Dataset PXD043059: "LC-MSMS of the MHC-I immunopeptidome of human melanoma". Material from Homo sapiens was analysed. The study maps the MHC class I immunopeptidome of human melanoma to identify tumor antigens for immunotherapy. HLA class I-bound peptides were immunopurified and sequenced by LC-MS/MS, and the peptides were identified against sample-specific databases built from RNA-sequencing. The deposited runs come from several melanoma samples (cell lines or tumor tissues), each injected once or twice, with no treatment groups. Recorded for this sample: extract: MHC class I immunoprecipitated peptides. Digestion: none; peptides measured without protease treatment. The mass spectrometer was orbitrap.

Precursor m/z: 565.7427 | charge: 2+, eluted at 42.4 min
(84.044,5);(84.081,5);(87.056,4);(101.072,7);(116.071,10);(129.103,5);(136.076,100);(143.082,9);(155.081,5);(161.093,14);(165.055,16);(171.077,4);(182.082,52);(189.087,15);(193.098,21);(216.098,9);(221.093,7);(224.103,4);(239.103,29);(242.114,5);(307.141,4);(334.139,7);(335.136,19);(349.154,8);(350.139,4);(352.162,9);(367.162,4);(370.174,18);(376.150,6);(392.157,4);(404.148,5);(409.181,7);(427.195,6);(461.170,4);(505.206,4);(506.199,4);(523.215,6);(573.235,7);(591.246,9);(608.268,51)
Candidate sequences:
1. STYGNPGSQGY (confidence 99%)
Mods: none
Elemental formula: C48H67N13O19
Calculated monoisotopic mass: 1129.4676 Da
Precursor mass error: +2.9 ppm
Protein: TATA-binding protein-associated factor 2N (TAF15, Q92804)
Location: 18-28
Organism: Homo sapiens
Observed mass: 1129.471 Da
Order taken from the database: S1-T2, Y3-N5, P6-S8
Assigned peaks:
(84.044,5) = Q-NH3 immonium;(84.081,5) = unassigned;(87.056,4) = N immonium;(101.072,7) = Q immonium;(116.071,10) = unassigned;(129.103,5) = unassigned;(136.076,100) = Y immonium;(143.082,9) = unassigned;(155.081,5) = int PG;(161.093,14) = a2;(165.055,16) = unassigned;(171.077,4) = b2-H2O;(182.082,52) = y1;(189.087,15) = b2;(193.098,21) = unassigned;(216.098,9) = int SQ;(221.093,7) = y2-H2O;(224.103,4) = int PGS-H2O;(239.103,29) = y2;(242.114,5) = int PGS;(307.141,4) = unassigned;(334.139,7) = b3-H2O;(335.136,19) = int YGN;(349.154,8) = y3-H2O;(350.139,4) = y3-NH3;(352.162,9) = unassigned;(367.162,4) = y3;(370.174,18) = int PGSQ;(376.150,6) = unassigned;(392.157,4) = unassigned;(404.148,5) = unassigned;(409.181,7) = unassigned;(427.195,6) = int PGSQG;(461.170,4) = unassigned;(505.206,4) = b5-H2O;(506.199,4) = unassigned;(523.215,6) = b5;(573.235,7) = unassigned;(591.246,9) = y6-NH3;(608.268,51) = y6